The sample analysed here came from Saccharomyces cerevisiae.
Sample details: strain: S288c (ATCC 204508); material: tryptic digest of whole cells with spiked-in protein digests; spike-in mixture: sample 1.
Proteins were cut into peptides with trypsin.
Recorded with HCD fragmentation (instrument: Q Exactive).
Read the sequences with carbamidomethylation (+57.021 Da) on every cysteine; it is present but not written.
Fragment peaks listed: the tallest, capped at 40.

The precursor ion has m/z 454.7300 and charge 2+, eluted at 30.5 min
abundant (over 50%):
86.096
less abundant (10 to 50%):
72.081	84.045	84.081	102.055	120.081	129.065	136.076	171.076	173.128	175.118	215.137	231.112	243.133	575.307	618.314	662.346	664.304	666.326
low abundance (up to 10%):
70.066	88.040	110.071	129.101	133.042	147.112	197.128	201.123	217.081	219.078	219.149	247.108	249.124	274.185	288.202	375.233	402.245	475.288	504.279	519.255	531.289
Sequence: LEFSNNGK
Posterior probability: 90%
Other possibilities: none found
Molecular formula: C39H61N11O14; Monoisotopic mass: 907.4399 Da; Error: +6.0 ppm; Intensity explained: 46%; Bond coverage: 3 of 7; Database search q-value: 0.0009; Protein's organism: Saccharomyces cerevisiae; Neutral mass: 907.445 Da; Residues the ladder does not order: L1-E2, S4-G7
Matched peaks:
* 86.096 = Imm-L/I
* 215.137 = a2
* 120.081 = Imm-F
* 102.055 = Imm-E
* 243.133 = b2
* 666.326 = y6
* 84.081 = Imm-K-NH3
* 84.045 = Imm-E-H2O
* 129.101 = y1-H2O
* 147.112 = y1
* 519.255 = y5